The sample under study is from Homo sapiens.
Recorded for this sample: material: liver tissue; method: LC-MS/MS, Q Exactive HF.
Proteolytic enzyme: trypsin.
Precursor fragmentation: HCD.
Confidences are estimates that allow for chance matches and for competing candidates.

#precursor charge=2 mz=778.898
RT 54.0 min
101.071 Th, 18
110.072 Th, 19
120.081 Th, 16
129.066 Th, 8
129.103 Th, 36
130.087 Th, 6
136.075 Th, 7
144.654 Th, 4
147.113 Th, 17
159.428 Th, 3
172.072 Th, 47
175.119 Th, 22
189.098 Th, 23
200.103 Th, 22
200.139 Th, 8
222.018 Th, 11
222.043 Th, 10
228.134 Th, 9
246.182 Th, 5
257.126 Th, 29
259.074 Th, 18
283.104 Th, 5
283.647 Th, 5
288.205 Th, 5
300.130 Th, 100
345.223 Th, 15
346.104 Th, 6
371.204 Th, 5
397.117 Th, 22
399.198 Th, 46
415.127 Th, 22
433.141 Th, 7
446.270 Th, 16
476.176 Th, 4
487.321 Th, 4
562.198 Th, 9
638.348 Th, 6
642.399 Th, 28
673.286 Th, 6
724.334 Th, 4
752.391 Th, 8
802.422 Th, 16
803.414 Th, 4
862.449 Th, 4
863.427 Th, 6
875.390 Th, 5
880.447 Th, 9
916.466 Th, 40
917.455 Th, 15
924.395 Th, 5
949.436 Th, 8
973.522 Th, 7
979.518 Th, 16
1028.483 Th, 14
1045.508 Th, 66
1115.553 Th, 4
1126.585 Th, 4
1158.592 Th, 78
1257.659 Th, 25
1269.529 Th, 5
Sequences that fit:
1. [Carbamyl]-GAQVIENC[Carbamidomethyl]PVTGIR: 0.99
Modified residues: carbamylation on the N-terminus and carbamidomethylation on C8
Molecular formula: C64H109N21O22S
Calculated monoisotopic mass: 1555.7777 Da
Intensity explained: 59%
Bonds covered: 11 of 13
Protein's organism: Homo sapiens
Neutral mass: 1555.781 Da
Order not shown by the fragments: G1-A2, P9-V10
Identified fragments: 101.071 (immonium Q) | 172.072 (b2) | 175.119 (y1) | 200.103 (AQ internal) | 200.139 (QV-CO internal) | 228.134 (QV internal) | 283.104 (b3-NH3) | 288.205 (y2) | 300.130 (b3) | 345.223 (y3) | 371.204 (a4) | 399.198 (b4) | 446.270 (y4) | 642.399 (y6) | 802.422 (y7) | 916.466 (y8) | 1028.483 (y9-NH3) | 1045.508 (y9) | 1158.592 (y10) | 1257.659 (y11)